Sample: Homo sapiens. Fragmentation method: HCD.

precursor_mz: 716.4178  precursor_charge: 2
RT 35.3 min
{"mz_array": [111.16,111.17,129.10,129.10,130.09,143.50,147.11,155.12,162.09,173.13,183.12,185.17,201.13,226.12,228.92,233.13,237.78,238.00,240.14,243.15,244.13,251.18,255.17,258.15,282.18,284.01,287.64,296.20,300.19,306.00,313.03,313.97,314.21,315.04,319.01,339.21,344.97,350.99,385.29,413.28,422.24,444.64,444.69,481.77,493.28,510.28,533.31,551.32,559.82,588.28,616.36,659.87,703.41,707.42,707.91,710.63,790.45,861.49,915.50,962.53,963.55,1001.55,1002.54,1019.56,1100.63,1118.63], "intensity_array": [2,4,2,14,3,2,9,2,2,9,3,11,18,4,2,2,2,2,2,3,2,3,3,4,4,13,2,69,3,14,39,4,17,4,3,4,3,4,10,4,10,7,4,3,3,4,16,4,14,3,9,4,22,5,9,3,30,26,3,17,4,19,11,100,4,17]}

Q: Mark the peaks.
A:
ion	m/z
y1-18	129.10
y1-17	130.09
y1	147.11
a2	173.13
b2-18	183.12
b2	201.13
int NK	243.15
int SLV-18	282.18
b3-18	296.20
int SLV	300.19
b3	314.21
a4	385.29
b4	413.28
y9-18^2	422.24
y10^2	481.77
y11^2	510.28
y5	533.31
y12^2	559.82
y13^2	616.36
y14^2	659.87
y7	703.41
p-18^2	707.42
p-17^2	707.91
y8	790.45
y9	861.49
y10	962.53
y11-18	1001.55
y11-17	1002.54
y11	1019.56
y12-18	1100.63
y12	1118.63

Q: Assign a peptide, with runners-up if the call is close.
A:
  LSLVGTASGLGSNKK 99%

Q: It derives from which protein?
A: Ataxin-7-like protein 3 (ATXN7L3, Q14CW9), residues 315 to 329.

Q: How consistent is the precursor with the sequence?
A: The calculated m/z equals 716.4119; accordingly, the error equals +8.2 ppm.